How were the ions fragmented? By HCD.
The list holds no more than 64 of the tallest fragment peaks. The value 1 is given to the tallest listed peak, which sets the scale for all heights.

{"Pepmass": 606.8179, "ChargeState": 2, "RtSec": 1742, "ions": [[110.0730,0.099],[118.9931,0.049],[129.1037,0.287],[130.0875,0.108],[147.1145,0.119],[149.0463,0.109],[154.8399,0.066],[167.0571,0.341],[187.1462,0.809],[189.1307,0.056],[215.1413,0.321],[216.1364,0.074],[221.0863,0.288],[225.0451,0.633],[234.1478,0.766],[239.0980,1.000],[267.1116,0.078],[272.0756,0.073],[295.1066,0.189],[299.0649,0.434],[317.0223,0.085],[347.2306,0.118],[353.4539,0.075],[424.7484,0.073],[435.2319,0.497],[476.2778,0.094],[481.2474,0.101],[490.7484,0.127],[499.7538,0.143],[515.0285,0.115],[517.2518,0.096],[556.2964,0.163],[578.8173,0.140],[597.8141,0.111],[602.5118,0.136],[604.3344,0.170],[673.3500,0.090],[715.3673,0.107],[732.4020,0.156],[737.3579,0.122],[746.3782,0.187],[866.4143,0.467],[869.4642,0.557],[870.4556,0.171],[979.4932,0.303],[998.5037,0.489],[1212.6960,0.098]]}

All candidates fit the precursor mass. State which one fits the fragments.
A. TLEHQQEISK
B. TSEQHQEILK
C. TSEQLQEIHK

Answer A: TLEHQQEISK. The matched b and y ions number 16 for A, 2 for B and 2 for C.

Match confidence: 99%
Annotation:
* 110.0730 = imm(H)
* 129.1037 = y1-H2O
* 130.0875 = y1-NH3
* 147.1145 = y1
* 187.1462 = a2
* 215.1413 = b2
* 216.1364 = y2-H2O
* 234.1478 = y2
* 267.1116 = int. EH
* 347.2306 = y3
* 435.2319 = y7 2+
* 476.2778 = y4
* 481.2474 = b4
* 490.7484 = y8-H2O 2+
* 499.7538 = y8 2+
* 556.2964 = y9 2+
* 597.8141 = precursor-H2O 2+
* 604.3344 = y5
* 715.3673 = y6-NH3
* 732.4020 = y6
* 737.3579 = b6
* 866.4143 = b7
* 869.4642 = y7
* 979.4932 = b8
* 998.5037 = y8